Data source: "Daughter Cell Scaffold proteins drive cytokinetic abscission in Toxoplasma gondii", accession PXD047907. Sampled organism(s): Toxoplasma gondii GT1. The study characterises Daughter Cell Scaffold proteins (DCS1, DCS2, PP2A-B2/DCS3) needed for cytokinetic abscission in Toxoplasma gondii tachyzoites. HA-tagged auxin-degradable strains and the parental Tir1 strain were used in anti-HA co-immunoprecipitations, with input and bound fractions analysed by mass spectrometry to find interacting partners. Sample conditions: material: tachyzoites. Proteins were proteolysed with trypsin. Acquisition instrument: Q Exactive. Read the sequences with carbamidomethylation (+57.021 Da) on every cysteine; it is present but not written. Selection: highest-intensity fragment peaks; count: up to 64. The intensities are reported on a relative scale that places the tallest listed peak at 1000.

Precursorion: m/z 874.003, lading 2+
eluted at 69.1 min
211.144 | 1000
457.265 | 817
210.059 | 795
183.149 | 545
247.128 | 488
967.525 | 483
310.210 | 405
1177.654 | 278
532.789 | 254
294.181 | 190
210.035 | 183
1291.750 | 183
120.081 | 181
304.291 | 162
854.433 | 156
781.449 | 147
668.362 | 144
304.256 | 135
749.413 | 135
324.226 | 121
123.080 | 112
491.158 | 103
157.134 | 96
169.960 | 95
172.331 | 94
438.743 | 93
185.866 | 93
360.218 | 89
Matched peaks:
247.128	y2 +VE
360.218	y3 +L
457.265	y4 +P
854.433	b8
967.525	b9 +L
1177.654	b11 +PL
310.210	int(PLV)
324.226	int(LPL)
Candidate sequences:
- WPAAVVTELPLLPLVE (90%)
Calculated mass: 1745.9968 Da
Explained intensity: 37%
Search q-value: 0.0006
From protein: ubiquitinyl hydrolase 1 (TGGT1_286800, S7UN57)
Position in protein: 734-749
Organism: Toxoplasma gondii
Measured neutral mass: 1745.991 Da